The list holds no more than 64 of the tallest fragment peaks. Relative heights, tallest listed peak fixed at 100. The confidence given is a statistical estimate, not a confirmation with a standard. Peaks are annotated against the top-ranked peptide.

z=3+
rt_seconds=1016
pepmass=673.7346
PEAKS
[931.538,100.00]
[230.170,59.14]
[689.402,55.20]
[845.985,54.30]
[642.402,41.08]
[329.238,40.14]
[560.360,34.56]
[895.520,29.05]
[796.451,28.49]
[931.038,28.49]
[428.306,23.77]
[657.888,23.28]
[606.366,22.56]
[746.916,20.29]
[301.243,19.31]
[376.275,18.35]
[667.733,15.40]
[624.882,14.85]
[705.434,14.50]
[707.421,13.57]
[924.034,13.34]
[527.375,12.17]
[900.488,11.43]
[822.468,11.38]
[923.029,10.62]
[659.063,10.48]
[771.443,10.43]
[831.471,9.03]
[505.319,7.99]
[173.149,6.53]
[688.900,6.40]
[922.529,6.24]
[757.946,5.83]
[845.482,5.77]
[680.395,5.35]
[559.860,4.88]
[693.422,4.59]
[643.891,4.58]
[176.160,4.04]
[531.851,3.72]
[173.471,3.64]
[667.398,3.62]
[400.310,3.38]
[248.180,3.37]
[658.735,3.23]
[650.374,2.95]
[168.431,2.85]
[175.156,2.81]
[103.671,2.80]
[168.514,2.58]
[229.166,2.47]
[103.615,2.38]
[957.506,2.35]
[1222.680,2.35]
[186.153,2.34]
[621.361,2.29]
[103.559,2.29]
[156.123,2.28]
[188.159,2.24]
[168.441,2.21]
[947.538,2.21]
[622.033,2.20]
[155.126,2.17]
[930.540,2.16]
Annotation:
tag ion 230.170
y8 2+ 689.402
y11 2+ 845.985
b4 642.402
b1 329.238
y6 2+ 560.360
y10 2+ 796.451
b2 428.306
b8 2+ 657.888
y3 606.366
y9 2+ 746.916
a1 301.243
y1 376.275
prec-H2O 3+ 667.733
y7 2+ 624.882
y4 705.434
b9 2+ 707.421
b3 527.375
b6 900.488
b11 2+ 822.468
b5 771.443
y2 505.319
b10 2+ 757.946
y8-H2O 2+ 680.395
y5 2+ 531.851
a2 400.310
b7 957.506
Possible peptides:
1. (tmt)-VVVDEEGK(tmt)VTEK(tmt) (very high)
Modifications: a TMT 6/10/11-plex tag on the N-terminus, a TMT 6/10/11-plex tag on K8 and a TMT 6/10/11-plex tag on K12; Formula: C81[13C]12H158N17[15N]3O28; Monoisotopic mass: 2018.1868 Da; Precursor mass error: -2.4 ppm; Share of listed intensity explained: 66%; Source protein: Lactose permease-like protein (CTHT_0055680, G0SC27); Organism: Chaetomium thermophilum; Observed mass: 2018.182 Da

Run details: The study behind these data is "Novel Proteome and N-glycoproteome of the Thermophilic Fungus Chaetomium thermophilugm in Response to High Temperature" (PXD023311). Sample origin: Thermochaetoides thermophila. Enzyme: trypsin. Instrument: Q Exactive Plus (fragmentation by HCD).